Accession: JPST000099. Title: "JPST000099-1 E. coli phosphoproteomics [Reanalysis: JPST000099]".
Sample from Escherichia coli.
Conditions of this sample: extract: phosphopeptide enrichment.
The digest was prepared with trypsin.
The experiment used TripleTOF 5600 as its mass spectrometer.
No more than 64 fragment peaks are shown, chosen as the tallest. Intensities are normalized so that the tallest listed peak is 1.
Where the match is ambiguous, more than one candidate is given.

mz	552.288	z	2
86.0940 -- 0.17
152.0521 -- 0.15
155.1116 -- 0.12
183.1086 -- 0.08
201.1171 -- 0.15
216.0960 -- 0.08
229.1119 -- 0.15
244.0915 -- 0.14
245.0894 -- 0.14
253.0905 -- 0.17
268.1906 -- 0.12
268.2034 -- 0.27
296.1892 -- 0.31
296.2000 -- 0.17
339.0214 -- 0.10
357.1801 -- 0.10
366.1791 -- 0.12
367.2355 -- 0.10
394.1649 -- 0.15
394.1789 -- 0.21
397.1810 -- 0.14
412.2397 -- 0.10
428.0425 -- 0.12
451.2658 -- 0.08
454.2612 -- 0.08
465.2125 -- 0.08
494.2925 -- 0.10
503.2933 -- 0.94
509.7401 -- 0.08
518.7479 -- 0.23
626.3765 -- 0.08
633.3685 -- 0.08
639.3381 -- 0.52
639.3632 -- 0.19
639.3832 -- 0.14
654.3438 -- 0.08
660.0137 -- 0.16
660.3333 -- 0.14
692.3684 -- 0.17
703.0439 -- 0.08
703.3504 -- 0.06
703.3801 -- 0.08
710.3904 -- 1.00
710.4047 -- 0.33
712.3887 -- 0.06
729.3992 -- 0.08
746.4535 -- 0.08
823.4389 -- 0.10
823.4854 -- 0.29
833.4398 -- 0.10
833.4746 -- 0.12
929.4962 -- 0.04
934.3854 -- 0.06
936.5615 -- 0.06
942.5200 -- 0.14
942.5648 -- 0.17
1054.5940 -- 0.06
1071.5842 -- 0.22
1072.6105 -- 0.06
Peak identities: 710.3904 (y6) | 503.2933 (precursor-H3PO4++) | 639.3381 (y5) | 823.4854 (y7) | 394.1789 (b3) | 86.0940 (imm. L/I) | 253.0905 (a2) | 296.2000 (b3-H3PO4) | 692.3684 (y6-H2O) | 366.1791 (a3) | 367.2355 (b4-H3PO4) | 412.2397 (y7++) | 451.2658 (y3) | 454.2612 (b5-H3PO4) | 465.2125 (b4) | 936.5615 (y8)
Likeliest peptide: S[Phospho]LIASTLYR
P(correct): 99%
Alternatives: none in contention
Monoisotopic mass: 1102.5424 Da
From protein: Uridine kinase (udk, P0A8F6)
Location: 22-30
Organism: Escherichia coli